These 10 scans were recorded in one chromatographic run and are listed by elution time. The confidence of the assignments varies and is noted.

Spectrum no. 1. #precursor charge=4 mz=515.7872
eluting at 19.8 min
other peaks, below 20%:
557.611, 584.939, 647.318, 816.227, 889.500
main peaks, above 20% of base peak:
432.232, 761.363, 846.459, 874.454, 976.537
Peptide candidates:
  GGRAASFNIIPSSTGAAKAVGK | 0.60
  anything else | 0.40
Annotated peaks: b8 761.36; b9 874.45; y11 976.54; y10 889.50; b7 647.32

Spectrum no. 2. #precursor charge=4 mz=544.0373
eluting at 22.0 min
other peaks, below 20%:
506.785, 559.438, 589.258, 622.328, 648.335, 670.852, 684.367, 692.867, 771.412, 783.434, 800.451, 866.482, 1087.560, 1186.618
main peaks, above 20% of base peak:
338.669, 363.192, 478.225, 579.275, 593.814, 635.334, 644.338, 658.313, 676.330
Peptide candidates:
  SGMKIGRIEDVTPIPTDSTR | 0.90
Annotated peaks: b12++ 644.34; y6 676.33; b12-H2O++ 635.33; b11++ 593.81; y6++ 338.67; y5 579.28; y3 363.19; y4 478.23; y6-H2O 658.31; b11 1186.62; b13++ 692.87; b10 1087.56; y7-H2O 771.41

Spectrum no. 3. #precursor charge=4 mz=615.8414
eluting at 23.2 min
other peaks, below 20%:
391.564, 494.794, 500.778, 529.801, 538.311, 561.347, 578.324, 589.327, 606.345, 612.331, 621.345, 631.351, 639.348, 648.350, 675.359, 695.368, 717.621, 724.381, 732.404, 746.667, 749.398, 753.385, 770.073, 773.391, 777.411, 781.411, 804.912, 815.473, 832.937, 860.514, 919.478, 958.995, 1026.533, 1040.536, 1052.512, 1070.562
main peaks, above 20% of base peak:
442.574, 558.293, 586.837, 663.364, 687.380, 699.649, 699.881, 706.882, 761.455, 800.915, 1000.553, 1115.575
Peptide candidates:
  VSFKVSLVSTSPIDGQKPGTSGLR | 0.90
Annotated peaks: y7 687.38; y13++ 663.36; y14++ 706.88; y11++ 558.29; y16++ 800.92; y11 1115.58; b7 761.46; y10 1000.55; y13+++ 442.57; y8 815.47; y10++ 500.78; PIDGQK internal 639.35; b6-NH3 631.35; b8 860.51; b5 561.35

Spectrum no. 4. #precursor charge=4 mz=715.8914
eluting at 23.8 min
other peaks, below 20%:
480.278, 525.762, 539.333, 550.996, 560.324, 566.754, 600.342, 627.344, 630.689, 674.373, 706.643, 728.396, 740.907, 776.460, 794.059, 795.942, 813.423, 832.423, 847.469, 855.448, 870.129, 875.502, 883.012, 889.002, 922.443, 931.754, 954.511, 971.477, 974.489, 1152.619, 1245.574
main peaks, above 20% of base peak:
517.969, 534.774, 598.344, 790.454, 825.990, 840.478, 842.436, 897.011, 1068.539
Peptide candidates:
  SGDRLVGQIAKRQAVVNPENTFFSVK | 0.90
Annotated peaks: b17++ 897.01; y9 1068.54; b15++ 790.45; y9++ 534.77; y7 842.44; b17+++ 598.34; b8 813.42; y8 971.48; b16+++ 560.32; y9-H2O++ 525.76; y5 627.34; y6 728.40; y4 480.28; b14++ 740.91; b18+++ 630.69

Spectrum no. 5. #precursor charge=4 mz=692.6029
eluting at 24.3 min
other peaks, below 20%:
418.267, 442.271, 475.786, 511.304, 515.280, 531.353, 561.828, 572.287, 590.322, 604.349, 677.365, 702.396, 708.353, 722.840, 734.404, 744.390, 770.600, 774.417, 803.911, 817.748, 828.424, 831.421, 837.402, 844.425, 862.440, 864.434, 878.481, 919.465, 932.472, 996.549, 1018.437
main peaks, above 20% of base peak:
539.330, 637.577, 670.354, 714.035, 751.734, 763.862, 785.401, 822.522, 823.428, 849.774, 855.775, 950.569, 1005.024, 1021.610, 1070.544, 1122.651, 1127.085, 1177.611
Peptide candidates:
  AMPNTLMFRPADGNETAGAYKIAVTK | 0.90
Annotated peaks: y24+++ 855.78; y22+++ 785.40; y20++ 1070.54; y23+++ 823.43; y9 950.57; y22++ 1177.61; y20+++ 714.04; y10 1021.61; y21++ 1127.09; y21+++ 751.73; y11 1122.65; y19+++ 670.35; y19++ 1005.02; y11++ 561.83; y10++ 511.30; y17-H2O++ 844.43; y9++ 475.79; y5 531.35; y4 418.27

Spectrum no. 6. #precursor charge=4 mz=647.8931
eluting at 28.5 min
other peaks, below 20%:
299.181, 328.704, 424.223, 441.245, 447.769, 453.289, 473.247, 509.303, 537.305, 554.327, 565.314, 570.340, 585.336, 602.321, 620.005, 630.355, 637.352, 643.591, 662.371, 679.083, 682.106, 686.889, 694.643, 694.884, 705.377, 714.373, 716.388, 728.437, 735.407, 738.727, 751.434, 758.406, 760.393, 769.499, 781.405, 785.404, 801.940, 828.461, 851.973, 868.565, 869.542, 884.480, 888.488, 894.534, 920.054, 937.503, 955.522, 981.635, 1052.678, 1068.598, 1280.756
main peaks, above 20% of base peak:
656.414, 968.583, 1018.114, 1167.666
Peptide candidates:
  AAALNIVPTSTGAAKAVALVLPNLKGK | 0.90
Annotated peaks: y20++ 968.58; y6 656.41; y21++ 1018.11; y18++ 869.54; y7 769.50; y8 868.57; y19++ 920.05; y10 1052.68; y6++ 328.70; b6 554.33; b5-NH3 424.22; b6-NH3 537.31; y21+++ 679.08; b5 441.25; y9 981.64

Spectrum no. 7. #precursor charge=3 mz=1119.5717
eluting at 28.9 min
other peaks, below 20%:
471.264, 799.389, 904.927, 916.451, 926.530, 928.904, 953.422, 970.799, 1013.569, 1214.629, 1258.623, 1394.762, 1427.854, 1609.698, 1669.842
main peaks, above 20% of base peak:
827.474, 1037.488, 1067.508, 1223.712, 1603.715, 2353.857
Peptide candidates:
  AVAMSATEGLKRGMDVVDMGNPLSVPVGGATLGR | 0.60
  anything else | 0.40
Annotated peaks: y9 827.47; y13 1223.71; b21++ 1067.51; y11 1013.57; y15 1394.76; b18++ 916.45; y10 926.53

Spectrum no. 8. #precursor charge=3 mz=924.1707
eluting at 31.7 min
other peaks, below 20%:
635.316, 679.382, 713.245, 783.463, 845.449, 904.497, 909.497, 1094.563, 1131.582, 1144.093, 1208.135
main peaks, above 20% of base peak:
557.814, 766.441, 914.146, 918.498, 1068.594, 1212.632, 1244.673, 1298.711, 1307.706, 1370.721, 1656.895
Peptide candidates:
  RSVYEPLQTGLIAIDSMIPIGRGQR | 0.90
Annotated peaks: precursor-NH3+++ 918.50; b15 1656.90; y10++ 557.81; y20++ 1068.59; y24++ 1307.71; b24++ 1298.71; b11 1244.67; y11-NH3 1212.63; y7-NH3 766.44; b10 1131.58; b5 635.32; y7 783.46; b7 845.45; b12++ 679.38

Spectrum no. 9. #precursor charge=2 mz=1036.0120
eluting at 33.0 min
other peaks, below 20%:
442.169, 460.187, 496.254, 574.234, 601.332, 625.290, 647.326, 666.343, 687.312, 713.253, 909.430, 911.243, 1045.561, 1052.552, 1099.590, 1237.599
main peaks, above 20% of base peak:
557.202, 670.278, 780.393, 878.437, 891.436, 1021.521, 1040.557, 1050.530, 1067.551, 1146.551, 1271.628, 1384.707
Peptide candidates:
  QMAENIISYLQNKGYLEG | 0.90
Annotated peaks: y11 1271.63; y12 1384.71; b6-NH3 670.28; y9 1021.52; y7 780.39; b5-NH3 557.20; b10-NH3 1146.55; y8-NH3 891.44; y6 666.34; b4-H2O 442.17; b4 460.19; b6 687.31; b5 574.23

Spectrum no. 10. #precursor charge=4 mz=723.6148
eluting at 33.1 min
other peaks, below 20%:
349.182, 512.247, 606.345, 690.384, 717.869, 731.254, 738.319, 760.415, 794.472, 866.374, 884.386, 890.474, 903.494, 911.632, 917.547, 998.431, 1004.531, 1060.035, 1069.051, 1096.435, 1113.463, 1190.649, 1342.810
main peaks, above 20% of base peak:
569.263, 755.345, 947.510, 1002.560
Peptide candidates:
  AGIALSDKFVKLVSWYDNEWGYSSR | 0.90
Annotated peaks: y5 569.26; y6 755.35; b10 1002.56; b17++ 947.51; b19++ 1069.05; y4 512.25; b18++ 1004.53; y3 349.18; b13 1342.81; y7 884.39; b9 903.49; y9 1113.46; y8 998.43; y9-NH3 1096.44; y7-H2O 866.37; y6-NH3 738.32

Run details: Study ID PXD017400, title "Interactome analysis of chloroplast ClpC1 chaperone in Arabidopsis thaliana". The sample was taken from Arabidopsis thaliana. Recorded for this sample: material: rosette leaf, StrepTactin affinity eluate. Digested with trypsin. The experiment used Q Exactive as its mass spectrometer.